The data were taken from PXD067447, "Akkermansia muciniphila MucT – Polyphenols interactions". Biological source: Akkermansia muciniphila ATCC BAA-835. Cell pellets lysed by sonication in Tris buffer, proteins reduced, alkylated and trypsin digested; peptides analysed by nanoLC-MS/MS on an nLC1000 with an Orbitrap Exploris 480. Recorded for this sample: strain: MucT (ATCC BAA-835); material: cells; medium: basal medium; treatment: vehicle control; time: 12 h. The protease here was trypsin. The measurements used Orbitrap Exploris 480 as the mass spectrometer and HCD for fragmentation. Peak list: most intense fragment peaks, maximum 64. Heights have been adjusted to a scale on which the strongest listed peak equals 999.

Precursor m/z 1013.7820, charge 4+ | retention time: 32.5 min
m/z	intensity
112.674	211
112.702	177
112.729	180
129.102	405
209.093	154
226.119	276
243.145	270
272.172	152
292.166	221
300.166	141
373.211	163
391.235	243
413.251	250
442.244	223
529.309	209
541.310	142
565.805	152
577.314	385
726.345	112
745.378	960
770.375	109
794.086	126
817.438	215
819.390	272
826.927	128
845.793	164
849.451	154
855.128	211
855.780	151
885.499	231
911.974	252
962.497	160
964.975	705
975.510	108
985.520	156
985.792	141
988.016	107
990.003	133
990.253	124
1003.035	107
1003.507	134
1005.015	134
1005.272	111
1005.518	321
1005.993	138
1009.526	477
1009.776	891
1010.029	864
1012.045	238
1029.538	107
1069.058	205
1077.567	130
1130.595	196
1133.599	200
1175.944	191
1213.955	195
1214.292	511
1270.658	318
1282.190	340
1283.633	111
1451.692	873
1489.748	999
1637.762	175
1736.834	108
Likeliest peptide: NKGINGADAQEALDRVGITVNKNAIPFDTGSPMKPSGIR (confidence 0.90)
Bonds covered: 17 of 38
Matched peaks: b2-NH3 226.12, b2 243.15, a3 272.17, b3 300.17, b4 413.25, y5 529.31, y11++ 565.81, y14++ 745.38, b8 770.38, b24+++ 817.44, b16++ 826.93, b25+++ 855.13, y8 885.50, b18++ 911.97, b19++ 962.50, y28+++ 985.52, b20-H2O++ 1003.04, b20-NH3++ 1003.51, parent-NH3++++ 1009.53, parent-NH3++++ 13C 1009.78, parent-NH3++++ 13C2 1010.03, b20++ 1012.05, y10 1029.54, b21++ 1069.06, y11 1130.60, y34+++ 1175.94, y35+++ 1213.96, y35+++ 13C 1214.29, y37+++ 1270.66, b25++ 1282.19, y14 1489.75
Likely also present: YKVWPSFDEITTSTPEK (2+, m/z 1014.50): b2 292.17, y3 373.21, b3 391.24, b4 577.31, y13 1451.69, y14 1637.76, y15 1736.83